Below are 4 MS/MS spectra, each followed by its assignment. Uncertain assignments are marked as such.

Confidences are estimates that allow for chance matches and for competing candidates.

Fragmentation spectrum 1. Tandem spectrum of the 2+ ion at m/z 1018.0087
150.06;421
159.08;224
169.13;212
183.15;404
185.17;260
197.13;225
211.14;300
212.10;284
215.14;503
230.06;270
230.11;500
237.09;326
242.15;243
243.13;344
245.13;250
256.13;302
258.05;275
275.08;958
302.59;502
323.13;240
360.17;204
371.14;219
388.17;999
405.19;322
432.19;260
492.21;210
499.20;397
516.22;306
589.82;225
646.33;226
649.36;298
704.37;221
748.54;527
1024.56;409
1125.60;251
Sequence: C[Carbamidomethyl]NLQGKPIITATQMLESM [0.90]
Error: +4.0 ppm | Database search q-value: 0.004 | Measured neutral mass: 2034.003 Da
Peak identities: y1 at 150.06, PI-28 internal at 183.15, IT-18 internal at 197.13, PI internal at 211.14, TQ-18 internal at 212.10, IT internal at 215.14, TQ internal at 230.11, y2 at 237.09, LQ internal at 242.15, LE internal at 243.13, b2-17 at 258.05, b2 at 275.08, a3 at 360.17, b3-17 at 371.14, b3 at 388.17, ATQM internal at 432.19, b4-17 at 499.20, b4 at 516.22, b11-18^2+ at 589.82, b13-18^2+ at 704.37, b9 at 1024.56, b10 at 1125.60

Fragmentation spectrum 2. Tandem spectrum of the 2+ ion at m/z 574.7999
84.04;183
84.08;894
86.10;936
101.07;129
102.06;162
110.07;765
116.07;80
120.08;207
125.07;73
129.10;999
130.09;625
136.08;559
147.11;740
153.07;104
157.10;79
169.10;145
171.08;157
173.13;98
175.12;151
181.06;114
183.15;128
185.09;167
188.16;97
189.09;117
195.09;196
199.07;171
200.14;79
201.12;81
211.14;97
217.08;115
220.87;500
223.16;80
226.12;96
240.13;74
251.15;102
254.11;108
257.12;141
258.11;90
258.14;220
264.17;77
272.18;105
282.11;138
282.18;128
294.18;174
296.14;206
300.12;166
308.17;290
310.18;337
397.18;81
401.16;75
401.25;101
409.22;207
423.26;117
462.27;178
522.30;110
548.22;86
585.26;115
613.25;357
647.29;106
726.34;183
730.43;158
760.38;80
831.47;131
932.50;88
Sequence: [Formyl]-STTTGHIIYK [0.80]
Measured neutral mass: 1147.585 Da
Peak identities: K-17 immonium at 84.08, L/I immonium at 86.10, H immonium at 110.07, y1-18 at 129.10, y1-17 at 130.09, Y immonium at 136.08, y1 at 147.11, a2 at 189.09, GH internal at 195.09, b2-18 at 199.07, b2 at 217.08, HI-28 internal at 223.16, HI internal at 251.15, TGH internal at 296.14, b3-18 at 300.12, GHI internal at 308.17, y2 at 310.18, TTGH internal at 397.18, b4-18 at 401.16, TGHI internal at 409.22, y3 at 423.26, a6 at 585.26, b6 at 613.25, b7 at 726.34, y6 at 730.43, y7 at 831.47

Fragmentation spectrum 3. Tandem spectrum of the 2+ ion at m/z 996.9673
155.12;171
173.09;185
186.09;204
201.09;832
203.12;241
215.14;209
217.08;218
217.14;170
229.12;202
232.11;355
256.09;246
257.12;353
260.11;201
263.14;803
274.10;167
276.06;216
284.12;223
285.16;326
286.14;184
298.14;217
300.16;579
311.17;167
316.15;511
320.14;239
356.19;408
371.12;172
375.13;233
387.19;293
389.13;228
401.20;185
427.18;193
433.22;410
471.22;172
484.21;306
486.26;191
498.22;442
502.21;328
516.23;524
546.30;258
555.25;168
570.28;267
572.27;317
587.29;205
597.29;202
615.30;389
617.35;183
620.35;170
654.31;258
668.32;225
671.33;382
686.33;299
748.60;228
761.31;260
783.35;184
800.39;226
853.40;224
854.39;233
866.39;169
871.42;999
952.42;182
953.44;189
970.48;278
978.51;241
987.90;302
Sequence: AEVTDVANAVLDGTDC[Carbamidomethyl]VML [0.99]
Error: +1.0 ppm | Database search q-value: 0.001 | Measured neutral mass: 1991.920 Da
Peak identities: a2 at 173.09, b2 at 201.09, DGT-18 internal at 256.09, ANA internal at 257.12, y2 at 263.14, DGT internal at 274.10, VAN internal at 285.16, DVA internal at 286.14, VTD-18 internal at 298.14, b3 at 300.16, VTD internal at 316.15, VANA internal at 356.19, DC[Carbamidomethyl]V internal at 375.13, TDVA internal at 387.19, DGTD internal at 389.13, b4 at 401.20, b5-18 at 498.22, b5 at 516.23, b6-18 at 597.29, b6 at 615.30, b7 at 686.33, b8-17 at 783.35, b8 at 800.39, b9-18 at 853.40, b9-17 at 854.39, b9 at 871.42, b10 at 970.48

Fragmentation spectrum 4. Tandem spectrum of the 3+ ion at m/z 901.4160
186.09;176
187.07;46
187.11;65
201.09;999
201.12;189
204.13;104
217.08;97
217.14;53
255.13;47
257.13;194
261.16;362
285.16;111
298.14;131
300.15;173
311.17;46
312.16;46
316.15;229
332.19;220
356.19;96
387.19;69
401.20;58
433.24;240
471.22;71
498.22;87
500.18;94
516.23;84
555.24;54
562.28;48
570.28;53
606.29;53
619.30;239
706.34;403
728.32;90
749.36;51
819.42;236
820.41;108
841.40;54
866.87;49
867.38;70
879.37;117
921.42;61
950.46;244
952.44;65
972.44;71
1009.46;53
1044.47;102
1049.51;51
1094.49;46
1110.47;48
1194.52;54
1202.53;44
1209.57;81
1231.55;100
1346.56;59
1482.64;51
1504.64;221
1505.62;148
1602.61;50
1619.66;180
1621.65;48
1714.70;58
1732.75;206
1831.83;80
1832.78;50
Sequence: AEVTDVANAVLDGTDC[Carbamidomethyl]VMLSGETAGGK with a sodium ion in place of a proton (+21.982 Da); the site is not settled [0.90]
Measured neutral mass: 2701.226 Da
Peak identities: AN internal at 186.09, GE internal at 187.07, y2-17 at 187.11, b2 at 201.09, y2 at 204.13, TD internal at 217.08, ANA internal at 257.13, y3 at 261.16, VAN internal at 285.16, VTD-18 internal at 298.14, b3 at 300.15, VTD internal at 316.15, y4 at 332.19, VANA internal at 356.19, TDVA internal at 387.19, b4 at 401.20, y5 at 433.24, b5-18 at 498.22, b5 at 516.23, y6 at 562.28, y7 at 619.30, y8 at 706.34, y9 at 819.42, y17^2+ at 866.87, y17^2+ M+1 at 867.38, y10 at 950.46, y21^2+ at 1044.47, y12 at 1209.57, y15 at 1482.64, y16 at 1619.66, y17 at 1732.75, y18 at 1831.83

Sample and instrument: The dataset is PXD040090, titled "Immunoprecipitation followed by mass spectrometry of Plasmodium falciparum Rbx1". The analysed material came from Plasmodium falciparum 3D7. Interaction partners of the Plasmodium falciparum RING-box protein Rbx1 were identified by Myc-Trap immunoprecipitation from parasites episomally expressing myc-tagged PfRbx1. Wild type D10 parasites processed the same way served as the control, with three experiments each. Parasite lysates (NP-40) immunoprecipitated with Myc-Trap beads; eluates stacked on SDS-PAGE, in-gel trypsin digestion; LC-MS/MS on Q Exactive HF with HCD fragmentation. Experimental condition: genotype: episomal PfRbx1-myc expression; treatment: Myc-Trap immunoprecipitation; extract: anti-Myc immunoprecipitate eluate. Peptides were produced with trypsin as the protease. Mass spectrometer: Q Exactive HF. Fragmentation method: HCD.